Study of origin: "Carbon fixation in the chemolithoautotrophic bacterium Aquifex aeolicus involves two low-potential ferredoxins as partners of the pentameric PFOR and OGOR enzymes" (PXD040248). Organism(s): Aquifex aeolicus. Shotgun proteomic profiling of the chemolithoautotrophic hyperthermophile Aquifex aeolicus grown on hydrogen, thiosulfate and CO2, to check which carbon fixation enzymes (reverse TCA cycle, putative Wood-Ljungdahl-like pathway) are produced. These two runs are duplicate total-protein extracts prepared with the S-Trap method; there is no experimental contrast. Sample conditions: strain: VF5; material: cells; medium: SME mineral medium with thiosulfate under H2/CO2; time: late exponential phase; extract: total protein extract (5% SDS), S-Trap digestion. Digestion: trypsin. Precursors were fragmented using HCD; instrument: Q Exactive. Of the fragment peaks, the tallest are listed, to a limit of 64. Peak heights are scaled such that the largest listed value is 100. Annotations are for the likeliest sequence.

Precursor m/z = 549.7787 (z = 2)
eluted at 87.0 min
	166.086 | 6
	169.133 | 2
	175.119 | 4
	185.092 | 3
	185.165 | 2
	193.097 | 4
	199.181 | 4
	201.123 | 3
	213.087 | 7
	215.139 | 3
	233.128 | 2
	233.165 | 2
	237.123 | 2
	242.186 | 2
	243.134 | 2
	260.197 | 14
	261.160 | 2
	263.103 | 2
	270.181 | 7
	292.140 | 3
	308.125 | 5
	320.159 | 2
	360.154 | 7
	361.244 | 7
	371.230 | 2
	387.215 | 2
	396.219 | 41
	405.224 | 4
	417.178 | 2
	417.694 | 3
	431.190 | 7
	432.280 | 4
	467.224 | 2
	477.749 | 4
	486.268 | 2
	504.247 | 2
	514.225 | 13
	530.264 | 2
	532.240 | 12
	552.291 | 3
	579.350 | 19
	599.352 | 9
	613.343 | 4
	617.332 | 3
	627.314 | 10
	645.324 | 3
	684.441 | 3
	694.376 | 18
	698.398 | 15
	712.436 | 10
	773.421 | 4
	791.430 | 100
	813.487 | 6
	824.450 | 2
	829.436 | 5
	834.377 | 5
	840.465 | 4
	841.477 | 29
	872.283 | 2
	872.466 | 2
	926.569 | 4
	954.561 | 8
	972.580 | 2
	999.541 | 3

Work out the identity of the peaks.
791.43: y7, 396.22: y7++, 579.35: y5, 694.38: y6, 260.20: y2, 532.24: PDFAT internal, 213.09: PD internal, 361.24: y3, 360.15: PDF internal, 431.19: PDFA internal, 308.13: b3, 477.75: y8++, 432.28: y4, 773.42: y7-H2O, 645.32: PDFATI internal, 185.09: PD-CO internal, 215.14: TI internal, 387.22: y7-H2O++, 242.19: y2-H2O, 263.10: DF internal, 320.16: FAT internal

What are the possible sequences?
- SGYPDFATIK [secure]

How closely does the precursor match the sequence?
Theoretical m/z 549.7769; mass error +3.2 ppm.

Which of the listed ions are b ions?
b3.

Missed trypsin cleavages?
The peptide contains none.